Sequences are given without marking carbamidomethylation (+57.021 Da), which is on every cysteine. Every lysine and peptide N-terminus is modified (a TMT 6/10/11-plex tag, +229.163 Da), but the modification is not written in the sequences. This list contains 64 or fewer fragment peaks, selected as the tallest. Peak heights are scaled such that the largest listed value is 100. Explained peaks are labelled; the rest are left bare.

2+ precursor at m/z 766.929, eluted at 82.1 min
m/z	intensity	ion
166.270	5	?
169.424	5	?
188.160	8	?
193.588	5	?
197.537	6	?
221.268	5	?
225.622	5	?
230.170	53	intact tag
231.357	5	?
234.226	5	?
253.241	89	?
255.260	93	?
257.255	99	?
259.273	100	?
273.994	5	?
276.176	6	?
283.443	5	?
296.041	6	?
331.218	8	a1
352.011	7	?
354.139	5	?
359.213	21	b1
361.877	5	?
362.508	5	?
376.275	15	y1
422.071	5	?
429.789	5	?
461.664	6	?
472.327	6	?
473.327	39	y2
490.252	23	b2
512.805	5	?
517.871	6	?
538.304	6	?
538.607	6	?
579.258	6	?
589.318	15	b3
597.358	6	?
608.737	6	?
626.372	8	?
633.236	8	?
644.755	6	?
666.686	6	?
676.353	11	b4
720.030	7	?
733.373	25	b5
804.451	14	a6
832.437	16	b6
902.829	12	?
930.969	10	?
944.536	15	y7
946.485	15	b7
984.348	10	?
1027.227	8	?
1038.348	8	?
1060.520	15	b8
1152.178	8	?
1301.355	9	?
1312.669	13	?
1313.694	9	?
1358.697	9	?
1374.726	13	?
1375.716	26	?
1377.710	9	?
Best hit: EMVSGVNNPK
Estimated probability: 0.99
PTMs: only the fixed ones | Formula: C60[13C]8H115N15[15N]2O20S | Intensity explained: 28% | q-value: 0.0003 | Order taken from the database: none

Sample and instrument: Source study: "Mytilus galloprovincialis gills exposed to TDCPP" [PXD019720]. The specimen is from Mytilus galloprovincialis. Recorded for this sample: run type: fraction series; material: gills; mixed conditions: control, solvent control (acetone) and TDCPP 10 µg/L at 7 and 28 days; extract: high pH reversed-phase peptide fraction; fraction: fraction 4. Digestion protease: trypsin. Analysis was carried out on LTQ Orbitrap Elite.